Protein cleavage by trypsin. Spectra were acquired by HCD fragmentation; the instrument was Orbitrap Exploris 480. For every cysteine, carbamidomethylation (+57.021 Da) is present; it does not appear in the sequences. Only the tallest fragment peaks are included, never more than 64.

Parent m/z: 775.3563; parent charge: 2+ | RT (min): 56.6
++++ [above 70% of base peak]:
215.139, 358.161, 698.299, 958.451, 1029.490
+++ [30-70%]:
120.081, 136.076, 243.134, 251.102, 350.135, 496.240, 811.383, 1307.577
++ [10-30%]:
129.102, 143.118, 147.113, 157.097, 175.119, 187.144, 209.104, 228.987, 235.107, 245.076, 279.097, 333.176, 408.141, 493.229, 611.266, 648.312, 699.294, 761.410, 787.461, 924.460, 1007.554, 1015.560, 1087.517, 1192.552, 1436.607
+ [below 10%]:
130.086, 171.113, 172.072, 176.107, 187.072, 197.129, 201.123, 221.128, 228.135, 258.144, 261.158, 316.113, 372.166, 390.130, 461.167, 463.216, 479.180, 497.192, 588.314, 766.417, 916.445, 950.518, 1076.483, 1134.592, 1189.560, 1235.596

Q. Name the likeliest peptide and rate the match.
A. {"LEDYAFLSDYGEK": "99%"}

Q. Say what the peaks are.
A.
y1 147.11
y3 333.18
y4 496.24
y5 611.27
y6 698.30
y7 811.38
y8 958.45
y9 1029.49
y10 1192.55
y11 1307.58
b2 243.13
b3 358.16
y1-H2O 129.10
y1-NH3 130.09
y2-H2O 258.14
a2 215.14
int. GE 187.07
int. LS 201.12
int. YA 235.11
int. ED 245.08
int. DY-CO 251.10
int. FL 261.16
int. DY 279.10
int. DYA 350.14
int. EDY-H2O 390.13
int. EDY 408.14
int. FLSD 463.22
int. EDYA 479.18
immonium F 120.08
immonium Y 136.08

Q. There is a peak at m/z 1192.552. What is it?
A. Ion: y10. m/z: 1192.552. Corresponds to the last 10 residues (YAFLSDYGEK), charge 1+.

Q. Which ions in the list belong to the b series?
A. b2 and b3.

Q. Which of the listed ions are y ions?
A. y1, y3, y4, y5, y6, y7, y8, y9, y10 and y11.

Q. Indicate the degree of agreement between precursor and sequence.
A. The theoretical value, m/z 775.3565, yields a relative error of -0.2 ppm.